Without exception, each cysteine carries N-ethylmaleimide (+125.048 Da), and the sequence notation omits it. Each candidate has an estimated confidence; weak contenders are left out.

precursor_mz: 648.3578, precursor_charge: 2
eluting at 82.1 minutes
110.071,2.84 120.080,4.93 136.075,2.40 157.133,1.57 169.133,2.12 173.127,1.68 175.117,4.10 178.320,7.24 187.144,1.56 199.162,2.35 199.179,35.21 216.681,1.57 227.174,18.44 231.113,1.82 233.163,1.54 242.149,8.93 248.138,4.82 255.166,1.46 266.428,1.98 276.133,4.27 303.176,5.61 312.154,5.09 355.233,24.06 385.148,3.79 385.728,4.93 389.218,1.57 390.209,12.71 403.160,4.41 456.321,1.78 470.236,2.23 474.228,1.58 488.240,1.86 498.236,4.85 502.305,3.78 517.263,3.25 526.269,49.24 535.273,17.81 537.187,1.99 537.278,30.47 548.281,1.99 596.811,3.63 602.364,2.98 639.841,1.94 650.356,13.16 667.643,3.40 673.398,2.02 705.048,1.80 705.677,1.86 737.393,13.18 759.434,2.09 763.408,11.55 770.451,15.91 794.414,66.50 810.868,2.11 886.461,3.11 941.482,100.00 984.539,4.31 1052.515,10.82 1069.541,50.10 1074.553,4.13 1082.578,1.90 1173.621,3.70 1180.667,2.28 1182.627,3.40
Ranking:
1) LLQFGSLFSGAR, 99%
PTMs: none
Elemental formula: C60H94N16O16
Theoretical neutral mass: 1294.7034 Da
Precursor mass error: -1.8 ppm
Observed mass: 1294.701 Da
Interpreted peaks:
mz,ion
120.080,immonium F
175.117,y(1)
199.179,a(2)
227.174,b(2)
242.149,internal LQ
248.138,internal QF-CO
276.133,internal QF
303.176,y(3)
355.233,b(3)
389.218,internal LQF
390.209,y(4)
502.305,b(4)
526.269,y(10)-H2O^2
535.273,y(10)^2
537.278,y(5)
639.841,precursor-NH3^2
650.356,y(6)
737.393,y(7)
759.434,b(7)
794.414,y(8)
941.482,y(9)
1052.515,y(10)-NH3
1069.541,y(10)
1182.627,y(11)

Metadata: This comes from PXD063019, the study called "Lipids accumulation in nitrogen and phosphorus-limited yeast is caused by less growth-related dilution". Organisms in this study: Yarrowia lipolytica and Rhodotorula toruloides. The proteins were cleaved with trypsin. The peptide ions were fragmented by HCD.